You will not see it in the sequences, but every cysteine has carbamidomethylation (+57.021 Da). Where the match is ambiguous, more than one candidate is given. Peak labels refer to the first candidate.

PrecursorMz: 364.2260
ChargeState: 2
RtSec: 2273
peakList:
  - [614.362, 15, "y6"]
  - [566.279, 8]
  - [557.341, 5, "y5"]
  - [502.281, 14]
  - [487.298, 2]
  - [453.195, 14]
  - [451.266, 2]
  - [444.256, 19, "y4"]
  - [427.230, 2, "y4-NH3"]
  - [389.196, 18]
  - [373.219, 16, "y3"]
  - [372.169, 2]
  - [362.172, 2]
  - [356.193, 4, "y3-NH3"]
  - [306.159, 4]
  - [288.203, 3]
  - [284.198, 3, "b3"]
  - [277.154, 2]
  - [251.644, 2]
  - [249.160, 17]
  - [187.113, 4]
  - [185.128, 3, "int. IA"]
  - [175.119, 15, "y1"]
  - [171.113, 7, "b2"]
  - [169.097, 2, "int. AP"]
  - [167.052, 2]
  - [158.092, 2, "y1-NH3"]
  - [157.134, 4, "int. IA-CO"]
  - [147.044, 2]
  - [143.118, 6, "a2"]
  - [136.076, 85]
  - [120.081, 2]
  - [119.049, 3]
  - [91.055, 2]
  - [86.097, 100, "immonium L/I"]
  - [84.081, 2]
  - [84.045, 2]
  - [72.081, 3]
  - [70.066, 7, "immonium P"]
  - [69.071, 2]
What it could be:
- LGIAPTR, 99%
Modified residues: none
Formula: C32H58N10O9
Monoisotopic mass: 726.4388 Da
Error: -1.9 ppm
Matched intensity: 51%
Bond coverage: 5 of 6
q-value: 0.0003
Protein: Small ribosomal subunit protein uS4 (rpsD, D8E035)
Precursor neutral mass: 726.437 Da
Order taken from the database: P5-T6

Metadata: This one is from Segatella baroniae B14. Sample conditions: strain: B14; material: cells; medium: M2-B. The proteins were cleaved with trypsin. Spectra were recorded on Q Exactive HF using HCD fragmentation.